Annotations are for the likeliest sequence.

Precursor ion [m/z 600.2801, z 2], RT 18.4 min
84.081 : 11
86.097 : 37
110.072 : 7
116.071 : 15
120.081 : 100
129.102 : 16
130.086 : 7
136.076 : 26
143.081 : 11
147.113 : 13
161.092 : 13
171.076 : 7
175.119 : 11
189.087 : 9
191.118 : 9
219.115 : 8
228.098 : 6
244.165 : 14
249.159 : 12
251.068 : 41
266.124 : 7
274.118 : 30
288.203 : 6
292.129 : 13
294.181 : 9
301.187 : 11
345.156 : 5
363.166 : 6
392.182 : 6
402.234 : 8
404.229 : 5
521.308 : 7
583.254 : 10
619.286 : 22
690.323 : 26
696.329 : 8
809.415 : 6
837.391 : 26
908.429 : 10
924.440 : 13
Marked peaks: 84.081 = K-NH3 immonium, 120.081 = F immonium, 129.102 = y1-H2O, 130.086 = y1-NH3, 147.113 = y1, 244.165 = y2, 274.118 = b3-H2O, 292.129 = b3, 301.187 = y3, 345.156 = b4-H2O, 363.166 = b4, 402.234 = y4, 619.286 = y6, 690.323 = y7, 837.391 = y8, 908.429 = y9
Candidates, best first:
* GSFAFAGC[Carbamidomethyl]TGPK - 99%
Matched intensity: 52%
Bonds covered: 8 of 11
Observed mass: 1198.546 Da

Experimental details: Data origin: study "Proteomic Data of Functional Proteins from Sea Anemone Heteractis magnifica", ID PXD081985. Sample conditions: organism: Heteractis magnifica; material: tentacle tissue. For digestion, trypsin was used. Mass spectrometer Q Exactive, fragmentation HCD.